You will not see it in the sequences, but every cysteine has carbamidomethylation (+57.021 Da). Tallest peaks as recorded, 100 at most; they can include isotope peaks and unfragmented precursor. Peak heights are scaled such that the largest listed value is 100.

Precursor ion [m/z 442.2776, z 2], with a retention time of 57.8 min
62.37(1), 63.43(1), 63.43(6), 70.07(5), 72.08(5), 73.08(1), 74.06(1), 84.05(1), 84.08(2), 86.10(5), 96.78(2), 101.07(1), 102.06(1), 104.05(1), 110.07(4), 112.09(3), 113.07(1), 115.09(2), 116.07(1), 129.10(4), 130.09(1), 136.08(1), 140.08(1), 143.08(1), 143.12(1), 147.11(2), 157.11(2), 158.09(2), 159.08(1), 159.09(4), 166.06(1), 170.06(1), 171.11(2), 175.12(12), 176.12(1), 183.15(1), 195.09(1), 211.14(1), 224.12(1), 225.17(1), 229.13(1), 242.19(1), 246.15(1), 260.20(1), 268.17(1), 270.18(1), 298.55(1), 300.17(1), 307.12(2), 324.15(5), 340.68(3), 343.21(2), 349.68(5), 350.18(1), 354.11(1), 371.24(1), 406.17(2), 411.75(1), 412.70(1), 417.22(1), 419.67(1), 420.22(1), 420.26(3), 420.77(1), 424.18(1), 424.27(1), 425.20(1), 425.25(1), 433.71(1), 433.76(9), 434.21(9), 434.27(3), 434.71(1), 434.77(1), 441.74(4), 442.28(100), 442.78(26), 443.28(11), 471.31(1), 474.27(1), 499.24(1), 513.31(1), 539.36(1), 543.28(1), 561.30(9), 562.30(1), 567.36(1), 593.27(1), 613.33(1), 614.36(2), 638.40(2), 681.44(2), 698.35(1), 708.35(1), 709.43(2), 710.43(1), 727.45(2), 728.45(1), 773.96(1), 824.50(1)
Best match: RLTPVAAR (prob. 99%)
Formula: C38H70N14O10
Error: +0.8 ppm
Backbone bonds with an ion: 6 of 7
Cleavage: one end was not made by the enzyme
What each peak is: 70.07 imm(P), 72.08 imm(V), 73.08 imm(V) isotope, 74.06 imm(T), 86.10 imm(L/I), 112.09 imm(R-NH3), 157.11 y1-H2O, 158.09 y1-NH3, 175.12 y1, 176.12 y1 isotope, 229.13 y2-NH3, 246.15 y2, 268.17 PVA internal, 300.17 y3-NH3, 371.24 b3, 433.76 precursor-NH3++, 434.27 precursor-NH3++ isotope, 434.77 precursor-NH3++ 2nd isotope, 442.28 precursor++, 442.78 precursor++ isotope, 513.31 y5, 567.36 b5, 614.36 y6, 638.40 b6, 681.44 a7, 709.43 b7, 710.43 y7-NH3, 727.45 y7, 728.45 y7 isotope

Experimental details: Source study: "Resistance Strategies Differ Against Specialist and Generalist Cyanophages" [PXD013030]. Recorded for this sample: organism: Synechococcus; treatment: cyanophage infection. The sample was digested using trypsin. Data were collected with HCD fragmentation on Q Exactive.